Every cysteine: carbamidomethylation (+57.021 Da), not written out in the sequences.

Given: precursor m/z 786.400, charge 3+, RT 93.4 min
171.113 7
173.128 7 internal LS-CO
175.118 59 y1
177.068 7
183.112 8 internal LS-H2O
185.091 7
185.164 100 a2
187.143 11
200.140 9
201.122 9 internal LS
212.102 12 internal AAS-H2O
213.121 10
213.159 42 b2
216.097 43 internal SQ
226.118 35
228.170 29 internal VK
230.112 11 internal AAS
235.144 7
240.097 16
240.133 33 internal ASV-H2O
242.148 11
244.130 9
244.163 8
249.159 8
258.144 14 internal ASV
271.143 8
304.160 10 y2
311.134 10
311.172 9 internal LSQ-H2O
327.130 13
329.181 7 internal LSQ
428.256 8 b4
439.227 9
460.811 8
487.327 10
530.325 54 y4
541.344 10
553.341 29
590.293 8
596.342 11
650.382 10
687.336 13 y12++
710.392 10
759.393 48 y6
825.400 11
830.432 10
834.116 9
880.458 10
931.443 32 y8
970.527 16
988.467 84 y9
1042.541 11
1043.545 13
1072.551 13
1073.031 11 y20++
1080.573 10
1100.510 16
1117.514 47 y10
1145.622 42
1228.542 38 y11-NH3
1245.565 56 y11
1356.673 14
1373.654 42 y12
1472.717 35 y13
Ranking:
  VLSQQ[+0.9840]AASVVKQEGGDNDLIER - 55%
  VLSQ[+0.9840]QAASVVKQEGGDNDLIER - 40%
  VLSQQAASVVKQEGGDNDLIER via the M+1 peak - 5%
Protein match: Adenylosuccinate lyase (ADSL, P30566); Taxon: Homo sapiens; Observed mass: 2356.178 Da

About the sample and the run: Organism of origin: Homo sapiens. Biopsies homogenized in sodium deoxycholate buffer, FASP trypsin digestion, ethyl acetate phase inversion cleanup; nanoLC C18 50 cm column, 225 min gradient, Q Exactive Plus positive mode DDA top12, technical triplicates. Sample details: material: colon mucosa biopsy (sigmoid); clinical group: ulcerative colitis (non-inflamed tissue); method: nanoLC C18, Q Exactive Plus, positive DDA, label-free. The protease here was trypsin. Acquired with HCD fragmentation.